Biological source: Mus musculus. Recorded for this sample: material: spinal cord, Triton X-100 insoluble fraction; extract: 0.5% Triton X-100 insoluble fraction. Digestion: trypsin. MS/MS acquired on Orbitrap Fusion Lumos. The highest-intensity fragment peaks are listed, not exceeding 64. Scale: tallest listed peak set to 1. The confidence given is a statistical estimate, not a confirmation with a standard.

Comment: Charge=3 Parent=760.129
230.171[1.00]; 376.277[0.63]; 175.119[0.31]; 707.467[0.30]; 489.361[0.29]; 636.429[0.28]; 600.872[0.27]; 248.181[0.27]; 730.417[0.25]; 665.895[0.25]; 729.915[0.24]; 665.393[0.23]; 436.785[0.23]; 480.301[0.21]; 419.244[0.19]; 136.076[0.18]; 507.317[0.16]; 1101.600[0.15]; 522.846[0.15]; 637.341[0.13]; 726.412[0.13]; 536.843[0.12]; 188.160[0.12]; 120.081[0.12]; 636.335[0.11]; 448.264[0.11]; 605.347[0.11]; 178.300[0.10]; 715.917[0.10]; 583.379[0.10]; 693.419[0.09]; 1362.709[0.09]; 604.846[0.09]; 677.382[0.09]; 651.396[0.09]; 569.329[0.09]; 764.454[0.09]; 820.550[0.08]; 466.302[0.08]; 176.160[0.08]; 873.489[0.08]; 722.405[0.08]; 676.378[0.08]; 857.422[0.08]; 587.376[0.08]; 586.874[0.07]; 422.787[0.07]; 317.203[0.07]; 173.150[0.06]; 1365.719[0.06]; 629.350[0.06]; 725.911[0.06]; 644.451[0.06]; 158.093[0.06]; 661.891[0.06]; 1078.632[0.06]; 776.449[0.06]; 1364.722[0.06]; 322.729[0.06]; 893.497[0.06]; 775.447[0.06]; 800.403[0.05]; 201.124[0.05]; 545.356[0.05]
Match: [+229.1629]-K[+229.1629]VE[+57.0215]SLQEEIAFLK[+229.1629] (0.75)
Annotation: 230.171 [cleaved tag] | 376.277 [y(1)] | 707.467 [y(4)] | 489.361 [y(2)] | 636.429 [y(3)] | 600.872 [b(6)++] | 730.417 [b(8)++ iso1] | 665.895 [b(7)++ iso1] | 729.915 [b(8)++] | 665.393 [b(7)++] | 436.785 [b(3)++] | 480.301 [b(4)++] | 536.843 [b(5)++] | 120.081 [imm F] | 820.550 [y(5)] | 1078.632 [y(7)]